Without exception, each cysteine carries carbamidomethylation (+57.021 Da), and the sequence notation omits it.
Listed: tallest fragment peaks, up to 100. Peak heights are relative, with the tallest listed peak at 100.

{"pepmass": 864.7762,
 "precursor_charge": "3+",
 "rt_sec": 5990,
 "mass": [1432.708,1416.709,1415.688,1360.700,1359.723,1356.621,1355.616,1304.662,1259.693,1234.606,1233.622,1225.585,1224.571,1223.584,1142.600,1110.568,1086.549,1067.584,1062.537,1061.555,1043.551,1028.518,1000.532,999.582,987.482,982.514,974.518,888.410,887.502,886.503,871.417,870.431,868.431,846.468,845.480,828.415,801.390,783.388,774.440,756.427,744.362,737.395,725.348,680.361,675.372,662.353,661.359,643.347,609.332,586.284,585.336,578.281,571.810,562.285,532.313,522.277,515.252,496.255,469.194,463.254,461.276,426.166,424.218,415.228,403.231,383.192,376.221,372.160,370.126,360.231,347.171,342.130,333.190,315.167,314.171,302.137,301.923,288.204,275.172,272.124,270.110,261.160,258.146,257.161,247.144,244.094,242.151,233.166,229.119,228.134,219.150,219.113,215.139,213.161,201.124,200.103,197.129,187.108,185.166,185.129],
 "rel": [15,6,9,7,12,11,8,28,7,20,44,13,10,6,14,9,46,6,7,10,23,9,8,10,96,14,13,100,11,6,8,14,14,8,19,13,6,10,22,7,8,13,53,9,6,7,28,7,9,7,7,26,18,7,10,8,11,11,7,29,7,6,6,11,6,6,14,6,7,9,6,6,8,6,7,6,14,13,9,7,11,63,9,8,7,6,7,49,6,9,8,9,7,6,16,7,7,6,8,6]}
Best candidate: FLVTAEIAESVQAFVVYFDSTQK
Confidence: almost certain
Modifications: none
Calculated monoisotopic mass: 2591.3159 Da
Precursor error: -3.5 ppm
Backbone bonds with an ion: 20 of 22
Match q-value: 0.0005
Protein's organism: Homo sapiens
Precursor neutral mass: 2591.307 Da
Assignments: 185.129 -> int. IA, 185.166 -> int. LV-CO, 187.108 -> int. SV, 200.103 -> int. QA, 201.124 -> int. VT, 213.161 -> int. LV, 219.113 -> int. AF, 219.150 -> int. FV-CO, 228.134 -> int. VQ, 233.166 -> a2, 247.144 -> int. FV, 257.161 -> y2-H2O, 258.146 -> y2-NH3, 261.160 -> b2, 275.172 -> y2, 302.137 -> int. TAE, 314.171 -> int. AEI, 315.167 -> int. SVQ, 347.171 -> int. QAF, 360.231 -> b3, 376.221 -> y3, 426.166 -> int. YFD, 461.276 -> b4, 463.254 -> y4, 532.313 -> b5, 578.281 -> y5, 643.347 -> b6-H2O, 661.359 -> b6, 725.348 -> y6, 756.427 -> b7-H2O, 774.440 -> b7, 801.390 -> y14-NH3²⁺, 845.480 -> b8, 888.410 -> y7, 974.518 -> b9, 987.482 -> y8, 1043.551 -> b10-H2O, 1061.555 -> b10, 1086.549 -> y9, 1142.600 -> b11-H2O, 1233.622 -> y10, 1304.662 -> y11, 1359.723 -> b13, 1415.688 -> y12-NH3, 1432.708 -> y12
Another precursor seems to contribute: GVDLDQLLDMSYEQLMQLYSAR, charge 3, m/z 863.42; its peaks: 272.124 -> b3, 333.190 -> y3, 496.255 -> y4, 737.395 -> y6

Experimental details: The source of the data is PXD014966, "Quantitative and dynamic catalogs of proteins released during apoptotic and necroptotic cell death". Sampled organism(s): Homo sapiens. Enzyme used for proteolysis: trypsin. Peptides were fragmented with HCD.